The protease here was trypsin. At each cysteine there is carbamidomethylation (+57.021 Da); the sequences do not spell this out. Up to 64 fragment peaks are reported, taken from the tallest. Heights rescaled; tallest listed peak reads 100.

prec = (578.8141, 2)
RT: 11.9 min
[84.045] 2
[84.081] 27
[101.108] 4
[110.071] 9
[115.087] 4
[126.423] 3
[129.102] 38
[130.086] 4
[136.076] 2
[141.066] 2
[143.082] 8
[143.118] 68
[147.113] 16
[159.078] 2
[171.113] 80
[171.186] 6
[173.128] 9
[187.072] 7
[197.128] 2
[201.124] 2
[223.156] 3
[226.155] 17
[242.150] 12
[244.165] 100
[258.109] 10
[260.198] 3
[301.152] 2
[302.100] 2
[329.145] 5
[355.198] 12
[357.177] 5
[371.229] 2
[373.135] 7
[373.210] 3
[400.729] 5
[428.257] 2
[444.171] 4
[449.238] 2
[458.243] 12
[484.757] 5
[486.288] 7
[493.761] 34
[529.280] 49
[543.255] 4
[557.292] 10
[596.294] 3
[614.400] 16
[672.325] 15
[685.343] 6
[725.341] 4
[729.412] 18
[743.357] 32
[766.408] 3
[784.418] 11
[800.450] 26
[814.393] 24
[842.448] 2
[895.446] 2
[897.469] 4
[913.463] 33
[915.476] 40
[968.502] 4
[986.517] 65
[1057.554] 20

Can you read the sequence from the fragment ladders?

A neutral mass of 1155.614 Da follows from the precursor at m/z 578.8141 with charge 2+.

y-ion ladder, read starting at the C-terminus, from H2O plus a proton (19.018):
y1 147.113: +128.095 = K
y2 244.165: +97.052 = P
y3 373.210: +129.045 = E
y4 486.288: +113.078 = L/I
y6 729.412: +243.124 = possibly D + K, or R + S (order not shown)
y7 800.450: +71.038 = A
y8 915.476: +115.026 = D
y9 986.517: +71.041 = A
y10 1057.554: +71.037 = A
From the last y ion to the intact peptide (MH+): 99.07 = V

b ladder from the N-terminus, baseline proton = 1.007:
b2 171.113: +170.106 = possibly A + V, or G + L/I (order not shown)
b3 242.150: +71.037 = A
b4 357.177: +115.027 = D
b? 784.418: +427.241 = unidentified residues
b? 913.463: +129.045 = E
From the last b ion up to MH+ less water: 225.15 = possibly K + P (order not shown)

That gives VAADA<243.124>LEPK; these steps do not settle the rest. Any L could be I.

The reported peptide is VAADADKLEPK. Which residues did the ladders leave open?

Gap 243.124 -> DK (243.122)
The peptide's calculated mass is 1155.614 Da.

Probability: 99%
Explained peaks:
- y2, 244.165
- b2, 171.113
- a2, 143.118
- y9, 986.517
- y10(2+), 529.280
- y8, 915.476
- y1-18, 129.102
- y9(2+), 493.761
- b9, 913.463
- Imm-K-17, 84.081
- y7, 800.450
- y10, 1057.554
- y6, 729.412
- y2-18, 226.155
- y1, 147.113
- y8(2+), 458.243
- y3-18, 355.198
- b3, 242.150
- b8, 784.418
- AAD internal, 258.109
- AA internal, 143.082
- y4, 486.288
- AD internal, 187.072
- ADAD internal, 373.135
- y7(2+), 400.729
- b4, 357.177
- AADA internal, 329.145
- y9-18(2+), 484.757
- Imm-K, 101.108
- AA-28 internal, 115.087
- y8-18, 897.469
- y1-17, 130.086
- y9-18, 968.502
- b8-18, 766.408
- y3, 373.210
- DAD internal, 302.100
- Imm-E-18, 84.045
- b9-18, 895.446
- KLE internal, 371.229
- y8-18(2+), 449.238
- AD-28 internal, 159.078